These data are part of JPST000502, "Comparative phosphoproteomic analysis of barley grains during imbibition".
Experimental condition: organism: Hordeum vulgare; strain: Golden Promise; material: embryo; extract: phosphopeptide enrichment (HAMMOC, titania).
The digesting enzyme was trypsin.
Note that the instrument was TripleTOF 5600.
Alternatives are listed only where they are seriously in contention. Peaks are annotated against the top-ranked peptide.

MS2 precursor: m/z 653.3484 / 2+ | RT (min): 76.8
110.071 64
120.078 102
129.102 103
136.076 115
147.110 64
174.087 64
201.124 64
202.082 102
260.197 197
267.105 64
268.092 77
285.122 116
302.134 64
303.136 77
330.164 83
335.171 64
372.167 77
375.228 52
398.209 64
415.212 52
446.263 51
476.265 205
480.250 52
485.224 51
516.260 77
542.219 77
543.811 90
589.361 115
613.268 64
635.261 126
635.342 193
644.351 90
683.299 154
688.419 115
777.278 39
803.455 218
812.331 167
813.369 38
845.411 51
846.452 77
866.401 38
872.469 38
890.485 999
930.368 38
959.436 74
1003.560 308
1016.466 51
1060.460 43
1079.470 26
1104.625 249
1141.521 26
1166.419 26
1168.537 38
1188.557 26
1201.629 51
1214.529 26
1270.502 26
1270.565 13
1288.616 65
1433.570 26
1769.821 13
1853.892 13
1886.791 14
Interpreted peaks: 129.102 y1-H2O, 147.110 y1, 174.087 a2, 201.124 int(IS), 202.082 b2, 260.197 y2, 285.122 b3-H2O, 302.134 int(SDV), 303.136 b3, 330.164 int(ITD), 375.228 y3, 398.209 b4-H2O, 476.265 y4, 543.811 y10-H2O 2+, 589.361 y5, 644.351 prec-H2O 2+, 688.419 y6, 803.455 y7, 872.469 y8-H2O, 890.485 y8, 1003.560 y9, 1104.625 y10
Putative peptide: NSTISDVITDLK
Estimated probability: 99%
Lower-ranked matches: none
Modifications: none | Chemical formula: C55H96N14O22 | Error: -0.1 ppm | Explained intensity: 59% | Bond coverage: 10 of 11 | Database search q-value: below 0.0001 | Observed mass: 1304.682 Da